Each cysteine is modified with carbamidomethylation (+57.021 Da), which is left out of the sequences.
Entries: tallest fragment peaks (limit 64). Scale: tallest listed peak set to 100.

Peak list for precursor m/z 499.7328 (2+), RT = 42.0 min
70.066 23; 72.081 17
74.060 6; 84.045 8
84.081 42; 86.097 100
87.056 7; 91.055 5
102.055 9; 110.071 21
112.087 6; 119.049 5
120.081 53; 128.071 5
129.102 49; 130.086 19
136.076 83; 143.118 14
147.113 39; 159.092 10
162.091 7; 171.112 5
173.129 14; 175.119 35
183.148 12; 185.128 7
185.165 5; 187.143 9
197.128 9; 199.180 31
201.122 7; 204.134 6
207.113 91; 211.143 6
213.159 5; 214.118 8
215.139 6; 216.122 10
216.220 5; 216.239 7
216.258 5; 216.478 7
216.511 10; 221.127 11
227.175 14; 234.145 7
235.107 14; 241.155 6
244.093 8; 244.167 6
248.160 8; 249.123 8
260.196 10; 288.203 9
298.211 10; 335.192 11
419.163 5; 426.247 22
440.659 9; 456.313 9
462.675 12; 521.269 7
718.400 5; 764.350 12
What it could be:
  SFDQWTSK - very high, 99%
Chemical formula: C45H63N11O15 | Calculated mass: 997.4505 Da | Explained intensity: 36% | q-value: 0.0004 | From protein: 2-5A-dependent ribonuclease (Rnasel, Q05921) | Residues: 626-633 | Neutral mass: 997.451 Da
Annotated peaks:
a2: 207.113
imm(F): 120.081
y1-H2O: 129.102
imm(K-NH3): 84.081
y1: 147.113
y1-NH3: 130.086
b2: 235.107
y6: 764.350
y3: 335.192
imm(W): 159.092
imm(Q-NH3): 84.045
y2: 234.145
y4: 521.269
imm(T): 74.060

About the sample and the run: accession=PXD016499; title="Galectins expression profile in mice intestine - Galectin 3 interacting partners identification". Species of origin: Mus musculus. The study asks whether glycolipid- and galectin-driven (GL-Lect) endocytosis operates in mouse intestinal enterocytes. Galectins in jejunum enterocyte lysates were enriched with lactose beads and identified by MS. His-tagged galectin-3 bound to jejunum (versus PBS alone) was pulled down with Ni-NTA to identify its binding partners. Sample details: strain: C57BL/6; material: jejunum enterocytes. Proteolytic enzyme: trypsin. The spectra were recorded with HCD fragmentation.